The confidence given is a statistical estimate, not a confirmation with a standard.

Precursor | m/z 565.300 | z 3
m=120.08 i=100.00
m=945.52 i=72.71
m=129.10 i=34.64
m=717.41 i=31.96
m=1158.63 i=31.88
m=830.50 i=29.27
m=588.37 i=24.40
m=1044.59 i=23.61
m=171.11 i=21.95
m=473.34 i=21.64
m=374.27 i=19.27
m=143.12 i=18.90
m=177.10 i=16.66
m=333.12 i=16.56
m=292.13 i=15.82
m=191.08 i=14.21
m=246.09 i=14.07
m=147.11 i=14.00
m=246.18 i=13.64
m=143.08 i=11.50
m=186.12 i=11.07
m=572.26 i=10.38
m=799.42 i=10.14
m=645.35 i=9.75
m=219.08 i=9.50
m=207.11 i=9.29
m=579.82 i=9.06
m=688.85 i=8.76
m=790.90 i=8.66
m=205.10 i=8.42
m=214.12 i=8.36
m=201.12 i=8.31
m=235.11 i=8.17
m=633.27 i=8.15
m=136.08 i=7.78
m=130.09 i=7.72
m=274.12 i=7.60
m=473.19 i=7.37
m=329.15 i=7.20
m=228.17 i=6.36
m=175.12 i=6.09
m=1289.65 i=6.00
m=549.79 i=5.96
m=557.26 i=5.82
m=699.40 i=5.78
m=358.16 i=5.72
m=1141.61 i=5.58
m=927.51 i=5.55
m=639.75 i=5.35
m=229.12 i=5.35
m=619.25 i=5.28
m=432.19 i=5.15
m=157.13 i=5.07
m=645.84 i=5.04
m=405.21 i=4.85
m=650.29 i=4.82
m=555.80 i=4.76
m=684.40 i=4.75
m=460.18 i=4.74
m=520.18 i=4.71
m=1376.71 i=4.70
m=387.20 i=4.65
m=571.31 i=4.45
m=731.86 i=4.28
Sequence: LGFSMNVDLEDVKVK (99%)
PTMs: none
Calculated monoisotopic mass: 1692.8757 Da
Explained intensity: 87%
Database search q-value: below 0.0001
Protein: Homoserine dehydrogenase (BATR1942_13955, A0ABM5M0Z4)
Residues: 212-226
Order taken from the database: none
Matched peaks: 120.08 (imm F), 129.10 (y1-H2O), 130.09 (y1-NH3), 143.12 (a2), 147.11 (y1), 171.11 (b2), 177.10 (GF-CO internal), 186.12 (NV-CO internal), 191.08 (SM-CO internal), 201.12 (DL-CO internal), 205.10 (GF internal), 207.11 (FS-CO internal), 214.12 (NV internal), 219.08 (SM internal), 228.17 (y2-H2O), 229.12 (DL internal), 235.11 (FS internal), 246.09 (MN internal), 246.18 (y2), 274.12 (GFS-H2O internal), 292.13 (GFS internal), 329.15 (NVD internal), 333.12 (SMN internal), 358.16 (DLE internal), 374.27 (y3), 387.20 (b4-H2O), 405.21 (b4), 432.19 (SMNV internal), 460.18 (MNVD internal), 473.19 (DLED internal), 473.34 (y4), 571.31 (y10-NH3++), 579.82 (y10++), 588.37 (y5), 633.27 (b6-NH3), 650.29 (b6), 688.85 (y12++), 699.40 (y6-H2O), 717.41 (y6), 790.90 (y14++), 830.50 (y7), 927.51 (y8-H2O), 945.52 (y8), 1044.59 (y9), 1141.61 (y10-NH3), 1158.63 (y10), 1376.71 (y12)

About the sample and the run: Sampled organism(s): Bacillus atrophaeus ATCC 9372. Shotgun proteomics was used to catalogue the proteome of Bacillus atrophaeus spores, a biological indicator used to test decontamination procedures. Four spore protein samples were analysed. The sample: strain: ATCC 9372; material: spores; extract: SDS-PAGE single band, trypsin digest. Proteins were subjected to digestion with trypsin. The measurements were made on Q Exactive HF.